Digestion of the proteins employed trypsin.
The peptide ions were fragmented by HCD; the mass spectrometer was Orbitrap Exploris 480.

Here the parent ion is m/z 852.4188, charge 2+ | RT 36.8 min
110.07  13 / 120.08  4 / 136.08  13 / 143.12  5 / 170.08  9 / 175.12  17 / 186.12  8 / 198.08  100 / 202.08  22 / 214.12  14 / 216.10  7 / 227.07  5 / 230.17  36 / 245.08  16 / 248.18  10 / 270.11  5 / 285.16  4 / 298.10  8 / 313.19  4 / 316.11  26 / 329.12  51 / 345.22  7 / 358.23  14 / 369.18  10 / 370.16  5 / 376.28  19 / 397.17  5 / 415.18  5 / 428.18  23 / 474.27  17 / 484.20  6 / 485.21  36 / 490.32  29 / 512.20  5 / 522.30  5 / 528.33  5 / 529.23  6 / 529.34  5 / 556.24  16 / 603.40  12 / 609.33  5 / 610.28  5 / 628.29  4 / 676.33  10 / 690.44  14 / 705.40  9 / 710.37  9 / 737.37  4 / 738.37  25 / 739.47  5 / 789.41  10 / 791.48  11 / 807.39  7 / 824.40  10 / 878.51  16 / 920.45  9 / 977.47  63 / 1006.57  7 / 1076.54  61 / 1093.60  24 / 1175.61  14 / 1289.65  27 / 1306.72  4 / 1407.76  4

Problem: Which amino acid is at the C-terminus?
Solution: It is arginine (R).

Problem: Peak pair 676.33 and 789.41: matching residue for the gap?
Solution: It works out to 113.08, which fits leucine or isoleucine (L/I) (residue mass 113.08).

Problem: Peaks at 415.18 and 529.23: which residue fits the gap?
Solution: Observed 114.05, residue mass 114.04, matched to asparagine (N).

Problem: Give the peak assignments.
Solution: 175.12 [y1+] | 345.22 [y3+] | 474.27 [y4+] | 676.33 [y6+] | 789.41 [y7+] | 920.45 [y8+] | 977.47 [y9+] | 1076.54 [y10+] | 1175.61 [y11+] | 1289.65 [y12+] | 245.08 [b2+] | 316.11 [b3+] | 415.18 [b4+] | 529.23 [b5+] | 628.29 [b6+] | 227.07 [b2-H2O+] | 298.10 [b3-H2O+] | 397.17 [b4-H2O+] | 512.20 [b5-NH3+] | 610.28 [b6-H2O+] | 285.16 [internal AVN] | 313.19 [internal VNV]

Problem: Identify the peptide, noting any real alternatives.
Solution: EDAVNVVGMLSDEAVR (99%)

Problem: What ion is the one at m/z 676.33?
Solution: m/z 676.33 is identified as y6+, representing the last 6 residues (SDEAVR), charge 1+.

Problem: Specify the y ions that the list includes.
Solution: y1, y3, y4, y6, y7, y8, y9, y10, y11 and y12.